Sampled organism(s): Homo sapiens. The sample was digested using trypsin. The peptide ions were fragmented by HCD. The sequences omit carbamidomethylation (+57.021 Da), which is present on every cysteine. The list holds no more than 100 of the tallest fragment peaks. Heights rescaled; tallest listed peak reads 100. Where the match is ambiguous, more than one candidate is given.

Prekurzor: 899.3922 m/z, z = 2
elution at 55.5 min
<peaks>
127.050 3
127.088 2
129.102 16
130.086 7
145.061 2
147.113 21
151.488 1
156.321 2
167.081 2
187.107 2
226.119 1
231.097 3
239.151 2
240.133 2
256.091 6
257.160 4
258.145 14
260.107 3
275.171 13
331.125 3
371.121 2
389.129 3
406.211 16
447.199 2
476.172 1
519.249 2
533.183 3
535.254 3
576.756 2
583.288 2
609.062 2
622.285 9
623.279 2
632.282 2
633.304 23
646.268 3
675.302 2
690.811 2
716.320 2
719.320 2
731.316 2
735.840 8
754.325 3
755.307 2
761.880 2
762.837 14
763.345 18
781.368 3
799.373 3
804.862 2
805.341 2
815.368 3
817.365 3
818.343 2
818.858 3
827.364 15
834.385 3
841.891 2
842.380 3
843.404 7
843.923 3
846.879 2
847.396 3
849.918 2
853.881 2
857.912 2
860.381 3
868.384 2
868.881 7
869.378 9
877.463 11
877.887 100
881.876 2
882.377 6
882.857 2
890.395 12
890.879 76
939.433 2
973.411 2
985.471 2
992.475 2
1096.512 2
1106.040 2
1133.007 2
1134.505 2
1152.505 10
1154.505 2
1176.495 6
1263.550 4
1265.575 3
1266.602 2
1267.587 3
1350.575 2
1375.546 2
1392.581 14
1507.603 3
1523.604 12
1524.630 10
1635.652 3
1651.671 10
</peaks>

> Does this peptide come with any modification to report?
Yep: carbamylation on the N-terminus.

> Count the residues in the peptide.
Number of residues: 15.

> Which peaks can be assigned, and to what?
y1-H2O+ 129.102
y1-NH3+ 130.086
b1+ 145.061
y1+ 147.113
internal VS 187.107
b2-H2O+ 256.091
y2-H2O+ 257.160
y2-NH3+ 258.145
internal MQ 260.107
y2+ 275.171
b3+ 331.125
internal EGSD 389.129
y3+ 406.211
b5+ 533.183
y4+ 535.254
y9++ 576.756
y5+ 622.285
y10++ 633.304
b6+ 646.268
y11++ 690.811
y13-NH3++ 754.325
y13++ 762.837
y13++ isotope 763.345
y14-NH3++ 818.858
y14++ 827.364
y7+ 877.463
prec-H2O++ 890.395
prec-NH3++ 890.879
y8+ 992.475
y9-H2O+ 1134.505
y9+ 1152.505
b10+ 1176.495
b12-NH3+ 1375.546
b12+ 1392.581
b13+ 1523.604
b14+ 1651.671

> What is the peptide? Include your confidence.
[+43.0058]-TEGSDLCDRVSEMQK (almost certain)

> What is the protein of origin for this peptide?
Dolichyl-diphosphooligosaccharide--protein glycosyltransferase subunit 1 (RPN1, P04843), residues 539 to 553.